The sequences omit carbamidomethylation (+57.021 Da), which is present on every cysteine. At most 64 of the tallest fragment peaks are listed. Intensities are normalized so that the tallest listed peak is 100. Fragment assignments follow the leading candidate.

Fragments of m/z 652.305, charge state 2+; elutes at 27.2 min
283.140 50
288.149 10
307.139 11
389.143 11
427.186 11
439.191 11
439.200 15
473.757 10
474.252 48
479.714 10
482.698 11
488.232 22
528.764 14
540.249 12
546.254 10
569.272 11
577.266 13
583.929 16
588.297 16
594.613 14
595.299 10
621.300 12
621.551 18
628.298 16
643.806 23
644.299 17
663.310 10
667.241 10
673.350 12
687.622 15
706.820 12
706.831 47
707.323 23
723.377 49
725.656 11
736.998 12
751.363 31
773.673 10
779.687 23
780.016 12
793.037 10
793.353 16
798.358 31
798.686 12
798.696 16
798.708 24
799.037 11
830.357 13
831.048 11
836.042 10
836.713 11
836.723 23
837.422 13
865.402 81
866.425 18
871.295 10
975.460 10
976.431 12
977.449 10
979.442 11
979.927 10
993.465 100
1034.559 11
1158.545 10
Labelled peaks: {"y4": 474.252, "y5 +N": 588.297, "y6 +Y": 751.363, "y7 +N": 865.402, "y8 +Q": 993.465, "b3 +FYQ": 439.200, "b6 +NYN": 830.357, "y8-H2O": 975.460, "y8-NH3": 976.431, "y8-H2O++": 488.232, "a2": 283.140}
Interpretation: FYQNYNPTEK
Probability correct: 0.99
Mods: none; Formula: C60H82N14O19; Theoretical neutral mass: 1302.5881 Da; Intensity explained: 34%; Bond coverage: 5 of 9; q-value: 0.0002; Protein match: Uncharacterized protein (NEF87_000856, A0ABY6HMD1); Protein positions: 282-291; Organism: Candidatus Lokiarchaeum; Residues whose order the peaks leave open: F1-Y2, P7-K10

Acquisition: The sample was taken from Candidatus Lokiarchaeum ossiferum. Sample details: material: formaldehyde-crosslinked cell lysate; treatment: IgG beads (control); extract: immunoprecipitation, on-bead digest. The protein sample was treated with trypsin for digestion. The instrument used was timsTOF HT.